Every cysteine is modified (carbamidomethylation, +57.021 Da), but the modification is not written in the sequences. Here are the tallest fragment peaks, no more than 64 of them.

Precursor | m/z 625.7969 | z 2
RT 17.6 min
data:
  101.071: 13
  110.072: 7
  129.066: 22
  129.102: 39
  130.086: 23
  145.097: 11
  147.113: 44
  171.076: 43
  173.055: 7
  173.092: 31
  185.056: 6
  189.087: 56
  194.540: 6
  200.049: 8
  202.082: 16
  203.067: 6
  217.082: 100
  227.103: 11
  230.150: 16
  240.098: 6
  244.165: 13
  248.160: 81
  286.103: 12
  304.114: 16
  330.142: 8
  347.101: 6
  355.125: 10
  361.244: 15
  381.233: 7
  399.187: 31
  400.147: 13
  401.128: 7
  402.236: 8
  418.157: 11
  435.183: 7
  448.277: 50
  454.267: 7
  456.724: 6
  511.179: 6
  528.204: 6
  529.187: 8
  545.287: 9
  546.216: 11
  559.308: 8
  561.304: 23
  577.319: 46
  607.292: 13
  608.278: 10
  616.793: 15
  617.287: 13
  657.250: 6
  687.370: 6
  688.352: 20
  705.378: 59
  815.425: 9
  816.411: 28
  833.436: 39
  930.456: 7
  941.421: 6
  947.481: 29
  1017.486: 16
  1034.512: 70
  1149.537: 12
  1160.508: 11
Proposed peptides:
1. TDSNQQESITK - firm
Modifications: none
Elemental formula: C49H83N15O23
Calculated monoisotopic mass: 1249.5786 Da
Share of listed intensity explained: 74%
Backbone bonds with an ion: 10 of 10
From protein: SPARC-like protein 1 (SPARCL1, Q14515)
Organism: Homo sapiens
Explained peaks: 101.071: Imm-Q, 129.102: y1-H2O, 130.086: y1-NH3, 147.113: y1, 185.056: internal-DS-H2O, 189.087: a2, 202.082: internal-SN, 203.067: internal-DS, 217.082: b2, 230.150: y2-H2O, 248.160: y2, 286.103: b3-H2O, 304.114: b3, 330.142: internal-SNQ, 361.244: y3, 400.147: b4-H2O, 401.128: b4-NH3, 418.157: b4, 448.277: y4, 528.204: b5-H2O, 529.187: b5-NH3, 546.216: b5, 559.308: y5-H2O, 577.319: y5, 616.793: precursor-H2O²⁺, 617.287: precursor-NH3²⁺, 657.250: b6-NH3, 687.370: y6-H2O, 688.352: y6-NH3, 705.378: y6, 815.425: y7-H2O, 816.411: y7-NH3, 833.436: y7, 930.456: y8-NH3, 947.481: y8, 1017.486: y9-NH3, 1034.512: y9, 1149.537: y10

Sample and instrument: Source organism: Homo sapiens. The sample: material: saliva; clinical group: healthy; fraction: 8. Ions fragmented via HCD.